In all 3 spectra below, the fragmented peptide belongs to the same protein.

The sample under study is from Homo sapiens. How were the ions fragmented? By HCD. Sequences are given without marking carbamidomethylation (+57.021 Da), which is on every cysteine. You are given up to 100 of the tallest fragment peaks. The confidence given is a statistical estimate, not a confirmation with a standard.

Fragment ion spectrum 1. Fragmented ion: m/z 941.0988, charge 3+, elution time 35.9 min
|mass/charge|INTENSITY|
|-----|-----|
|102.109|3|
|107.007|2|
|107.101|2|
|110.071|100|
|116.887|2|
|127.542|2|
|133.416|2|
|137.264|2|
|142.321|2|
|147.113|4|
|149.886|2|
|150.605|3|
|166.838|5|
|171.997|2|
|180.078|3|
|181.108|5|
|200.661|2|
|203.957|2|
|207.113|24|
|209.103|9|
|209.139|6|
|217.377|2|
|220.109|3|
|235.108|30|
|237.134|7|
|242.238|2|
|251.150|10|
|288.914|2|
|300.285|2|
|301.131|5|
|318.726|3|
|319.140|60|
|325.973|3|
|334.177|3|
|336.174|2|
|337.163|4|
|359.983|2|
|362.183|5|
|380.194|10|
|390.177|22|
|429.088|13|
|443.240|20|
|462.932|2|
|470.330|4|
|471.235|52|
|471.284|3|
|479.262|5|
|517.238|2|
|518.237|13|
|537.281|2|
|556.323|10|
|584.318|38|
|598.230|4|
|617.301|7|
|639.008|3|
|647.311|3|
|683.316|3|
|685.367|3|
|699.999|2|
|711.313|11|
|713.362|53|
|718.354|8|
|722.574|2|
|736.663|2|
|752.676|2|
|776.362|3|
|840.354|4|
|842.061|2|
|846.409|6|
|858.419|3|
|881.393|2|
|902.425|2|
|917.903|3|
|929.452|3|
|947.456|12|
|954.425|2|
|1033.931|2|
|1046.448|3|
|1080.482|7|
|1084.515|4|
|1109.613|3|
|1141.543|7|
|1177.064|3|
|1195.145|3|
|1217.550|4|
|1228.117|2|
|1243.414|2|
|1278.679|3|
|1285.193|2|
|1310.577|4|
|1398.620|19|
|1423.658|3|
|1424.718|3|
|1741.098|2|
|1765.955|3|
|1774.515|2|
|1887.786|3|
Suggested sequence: SFVHLEPM[+15.9949]SHELPCGHTQTVQAHY - 0.99
Labelled peaks: Imm-H 110.071 | int(AH-CO) 181.108 | a2 207.113 | int(AH) 209.103 | int(VH-CO) 209.139 | b2 235.108 | int(VH) 237.134 | int(HL) 251.150 | y2-H2O 301.131 | y2 319.140 | b3 334.177 | int(QAH) 337.163 | int(HLE-H2O) 362.183 | int(HLE) 380.194 | y3 390.177 | a4 443.240 | b4 471.235 | int(VHLE) 479.262 | y4 518.237 | a5 556.323 | b5 584.318 | int(PM[+15.9949]SHE) 598.230 | y5 617.301 | a6 685.367 | int(PM[+15.9949]SHEL) 711.313 | b6 713.362 | y6 718.354 | y7 846.409 | y8-H2O 929.452 | y8 947.456 | y18-NH3++ 1046.448 | y9 1084.515 | y10 1141.543 | b11 1310.577 | y12 1398.620 | b12 1423.658

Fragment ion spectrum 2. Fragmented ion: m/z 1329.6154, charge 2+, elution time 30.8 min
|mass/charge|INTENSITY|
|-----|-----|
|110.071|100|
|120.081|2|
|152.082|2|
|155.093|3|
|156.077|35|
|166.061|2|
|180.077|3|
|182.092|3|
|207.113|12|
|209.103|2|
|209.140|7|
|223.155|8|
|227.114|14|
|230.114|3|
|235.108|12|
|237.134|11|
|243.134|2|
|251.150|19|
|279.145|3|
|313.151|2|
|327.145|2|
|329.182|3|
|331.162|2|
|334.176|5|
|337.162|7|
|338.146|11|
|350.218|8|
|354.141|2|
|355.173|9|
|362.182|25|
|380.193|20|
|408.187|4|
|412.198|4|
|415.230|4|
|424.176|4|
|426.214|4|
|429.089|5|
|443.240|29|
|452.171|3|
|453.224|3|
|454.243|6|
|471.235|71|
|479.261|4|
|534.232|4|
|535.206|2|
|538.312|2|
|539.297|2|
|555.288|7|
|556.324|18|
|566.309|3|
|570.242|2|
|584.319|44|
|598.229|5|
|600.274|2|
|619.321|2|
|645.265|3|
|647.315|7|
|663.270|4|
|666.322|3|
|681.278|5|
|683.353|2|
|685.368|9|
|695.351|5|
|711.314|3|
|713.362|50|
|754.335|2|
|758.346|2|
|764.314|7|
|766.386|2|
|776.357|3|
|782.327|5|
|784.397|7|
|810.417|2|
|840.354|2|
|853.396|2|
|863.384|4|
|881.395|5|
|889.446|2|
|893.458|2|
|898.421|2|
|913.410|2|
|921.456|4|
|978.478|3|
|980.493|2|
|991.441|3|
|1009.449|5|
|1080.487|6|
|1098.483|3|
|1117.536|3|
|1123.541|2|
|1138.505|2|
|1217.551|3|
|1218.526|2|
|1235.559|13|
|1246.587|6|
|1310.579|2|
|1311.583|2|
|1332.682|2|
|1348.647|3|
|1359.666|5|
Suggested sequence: SFVHLEPM[+15.9949]SHELPCGHTQTVQAH - 0.99
Labelled peaks: Imm-H 110.071 | Imm-F 120.081 | y1 156.077 | a2 207.113 | y2-H2O 209.103 | int(VH-CO) 209.140 | int(HL-CO) 223.155 | y2 227.114 | int(TQ) 230.114 | b2 235.108 | int(VH) 237.134 | int(LE) 243.134 | int(HL) 251.150 | int(TQT-H2O) 313.151 | int(QTV) 329.182 | int(TQT) 331.162 | b3 334.176 | y3-H2O 337.162 | y3-NH3 338.146 | int(VHL) 350.218 | int(SHE) 354.141 | y3 355.173 | int(HLE-H2O) 362.182 | int(HLE) 380.193 | a4 443.240 | int(PCGH) 452.171 | b4-H2O 453.224 | y4 454.243 | b4 471.235 | int(VHLE) 479.261 | y5 555.288 | a5 556.324 | b5-H2O 566.309 | b5 584.319 | int(PM[+15.9949]SHE) 598.229 | y6-NH3 666.322 | int(PCGHTQ) 681.278 | y6 683.353 | a6 685.368 | b6-H2O 695.351 | int(PM[+15.9949]SHEL) 711.314 | b6 713.362 | y7-H2O 766.386 | y7 784.397 | b7 810.417 | b8-CH4SO 893.458 | y8 921.456 | y9 978.478 | b10-CH4SO 1117.536 | y10 1138.505 | y11-H2O 1217.551 | y11-NH3 1218.526 | y11 1235.559 | b11-CH4SO 1246.587 | b11 1310.579 | b11 M+1 1311.583 | y12 1348.647 | b12-CH4SO 1359.666

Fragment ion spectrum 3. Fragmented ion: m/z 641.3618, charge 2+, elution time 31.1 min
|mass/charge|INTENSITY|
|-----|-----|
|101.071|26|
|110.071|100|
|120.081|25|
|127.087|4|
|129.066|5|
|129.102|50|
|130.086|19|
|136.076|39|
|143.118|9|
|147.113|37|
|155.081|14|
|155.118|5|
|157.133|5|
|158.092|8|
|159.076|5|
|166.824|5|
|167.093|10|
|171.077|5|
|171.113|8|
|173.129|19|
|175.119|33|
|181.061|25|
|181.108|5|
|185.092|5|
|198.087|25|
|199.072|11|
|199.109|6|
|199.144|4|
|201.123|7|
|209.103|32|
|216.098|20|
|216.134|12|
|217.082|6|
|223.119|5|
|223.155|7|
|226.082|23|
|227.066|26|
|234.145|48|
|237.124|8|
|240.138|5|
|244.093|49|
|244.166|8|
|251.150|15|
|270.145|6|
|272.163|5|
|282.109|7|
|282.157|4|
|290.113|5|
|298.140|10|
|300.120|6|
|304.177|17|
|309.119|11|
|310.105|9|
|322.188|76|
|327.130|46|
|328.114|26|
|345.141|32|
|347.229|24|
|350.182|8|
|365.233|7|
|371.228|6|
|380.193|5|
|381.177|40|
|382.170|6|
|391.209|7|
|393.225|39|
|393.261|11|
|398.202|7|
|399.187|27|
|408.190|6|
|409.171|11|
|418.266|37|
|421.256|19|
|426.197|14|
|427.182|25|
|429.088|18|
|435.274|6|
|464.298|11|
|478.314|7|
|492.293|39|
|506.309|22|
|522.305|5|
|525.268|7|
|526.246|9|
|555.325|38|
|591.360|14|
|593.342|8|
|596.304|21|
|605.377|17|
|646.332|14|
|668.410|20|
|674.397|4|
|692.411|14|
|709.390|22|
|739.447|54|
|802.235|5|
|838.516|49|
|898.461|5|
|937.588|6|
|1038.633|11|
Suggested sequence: QDTVVALHALSK - 0.99
Labelled peaks: a1 101.071 | Imm-H 110.071 | y1-H2O 129.102 | y1-NH3 130.086 | int(VA-CO) 143.118 | y1 147.113 | int(VA) 171.113 | int(TV-CO) 173.129 | int(HA-CO) 181.108 | int(DT-H2O) 199.072 | int(VV) 199.144 | int(TV) 201.123 | int(HA) 209.103 | a2 216.098 | y2-H2O 216.134 | int(DT) 217.082 | int(LH-CO) 223.155 | b2-H2O 226.082 | b2-NH3 227.066 | y2 234.145 | b2 244.093 | int(LH) 251.150 | int(ALS) 272.163 | int(ALH) 322.188 | b3-H2O 327.130 | b3-NH3 328.114 | b3 345.141 | y3 347.229 | int(TVVA) 371.228 | int(ALHA) 393.225 | y4 418.266 | int(VALH) 421.256 | b4-H2O 426.197 | b4-NH3 427.182 | int(LHAL) 435.274 | b5-H2O 525.268 | b5-NH3 526.246 | y5 555.325 | b6-H2O 596.304 | y6 668.410 | b7-H2O 709.390 | y7 739.447 | y8 838.516 | y9 937.588 | y10 1038.633

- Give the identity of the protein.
  Alpha-2-macroglobulin (A2M, P01023).

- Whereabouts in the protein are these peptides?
  SFVHLEPMSHELPCGHTQTVQAH (457-479), SFVHLEPMSHELPCGHTQTVQAHY (457-480), QDTVVALHALSK (1252-1263).

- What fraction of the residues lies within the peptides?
  That is 36 of 1474 residues, so 2%.